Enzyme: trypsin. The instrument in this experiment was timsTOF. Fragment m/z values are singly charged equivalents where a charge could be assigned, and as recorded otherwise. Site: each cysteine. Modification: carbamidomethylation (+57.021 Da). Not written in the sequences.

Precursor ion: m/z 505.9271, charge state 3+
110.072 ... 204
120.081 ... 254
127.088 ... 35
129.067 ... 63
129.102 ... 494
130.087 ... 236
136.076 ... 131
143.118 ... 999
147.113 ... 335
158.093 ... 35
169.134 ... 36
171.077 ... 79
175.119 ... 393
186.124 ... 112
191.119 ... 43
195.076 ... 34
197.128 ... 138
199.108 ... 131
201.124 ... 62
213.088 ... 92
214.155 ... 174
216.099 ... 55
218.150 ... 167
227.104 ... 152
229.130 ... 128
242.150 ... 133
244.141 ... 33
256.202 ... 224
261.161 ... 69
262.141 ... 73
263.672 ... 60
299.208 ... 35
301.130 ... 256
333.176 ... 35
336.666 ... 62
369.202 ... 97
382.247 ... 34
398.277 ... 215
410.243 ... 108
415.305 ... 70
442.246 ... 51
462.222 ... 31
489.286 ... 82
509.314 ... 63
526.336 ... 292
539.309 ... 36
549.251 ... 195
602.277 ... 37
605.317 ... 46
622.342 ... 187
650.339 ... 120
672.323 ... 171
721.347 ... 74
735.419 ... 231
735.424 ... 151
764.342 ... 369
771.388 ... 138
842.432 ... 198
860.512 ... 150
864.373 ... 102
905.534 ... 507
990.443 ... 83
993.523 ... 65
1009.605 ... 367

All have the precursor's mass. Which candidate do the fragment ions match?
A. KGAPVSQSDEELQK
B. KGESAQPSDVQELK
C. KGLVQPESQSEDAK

Option: C; peptide: KGLVQPESQSEDAK.

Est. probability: 99%
Fragment assignments: 129.10 (y1-H2O) | 130.09 (y1-NH3) | 147.11 (y1) | 186.12 (b2) | 201.12 (y2-NH3) | 218.15 (y2) | 263.67 (b5++) | 299.21 (b3) | 333.18 (y3) | 398.28 (b4) | 462.22 (y4) | 509.31 (b5-NH3) | 526.34 (b5) | 549.25 (y5) | 764.34 (y7) | 990.44 (y9)